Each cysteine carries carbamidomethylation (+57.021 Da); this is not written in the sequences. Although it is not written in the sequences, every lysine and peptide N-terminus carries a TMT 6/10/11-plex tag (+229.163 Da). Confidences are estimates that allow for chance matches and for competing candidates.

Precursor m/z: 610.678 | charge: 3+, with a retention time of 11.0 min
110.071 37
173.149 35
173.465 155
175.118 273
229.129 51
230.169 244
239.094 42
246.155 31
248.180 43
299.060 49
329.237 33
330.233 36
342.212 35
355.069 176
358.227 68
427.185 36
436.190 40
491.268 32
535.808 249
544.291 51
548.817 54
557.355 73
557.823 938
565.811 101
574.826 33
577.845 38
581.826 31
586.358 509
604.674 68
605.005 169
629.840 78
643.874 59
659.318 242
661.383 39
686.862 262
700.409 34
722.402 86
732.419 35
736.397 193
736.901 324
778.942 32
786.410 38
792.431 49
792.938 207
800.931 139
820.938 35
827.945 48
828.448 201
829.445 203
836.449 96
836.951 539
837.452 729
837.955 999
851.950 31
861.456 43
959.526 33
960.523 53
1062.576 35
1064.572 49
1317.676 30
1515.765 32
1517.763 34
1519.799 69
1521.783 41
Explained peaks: 175.12 y1 +R; 246.16 y2 +A; 700.41 y6; 586.36 y8++ +NK; 643.87 y9++ +D; 736.90 y11++ +GE; 358.23 b1 +Q; 544.29 b3 +GE; 659.32 b4 +D; 565.81 b6++ +NK; 629.84 b7++ +Q; 686.86 b8++ +N; 736.40 b9++ +V; 792.94 b10++ +L; 229.13 y2-NH3; 342.21 y3-NH3; 577.85 y8-NH3++; 330.23 a1; 604.67 precursor-H2O+++; 605.01 precursor-NH3+++; 230.17 tag ion
Potential peptides:
#1 QGEDNKQNVLAR (confidence 99%)
Modifications: only the fixed ones | Bond coverage: 9 of 11 | Source protein: Putative lipid-binding protein (CTHT_0056130, G0SC68) | Protein positions: 1030-1041 | Taxon: Chaetomium thermophilum | Precursor neutral mass: 1829.012 Da

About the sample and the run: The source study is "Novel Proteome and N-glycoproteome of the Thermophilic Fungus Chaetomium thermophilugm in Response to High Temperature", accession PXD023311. The sample comes from Thermochaetoides thermophila. Experimental condition: strain: CGMCC 3.17990; material: mycelium; medium: CCM medium; time: 3 days growth; temperature: 30, 50 and 55 °C mixed in one TMT set; fraction: 17. Digestion protease: trypsin. Spectra from Q Exactive Plus, fragmentation method HCD.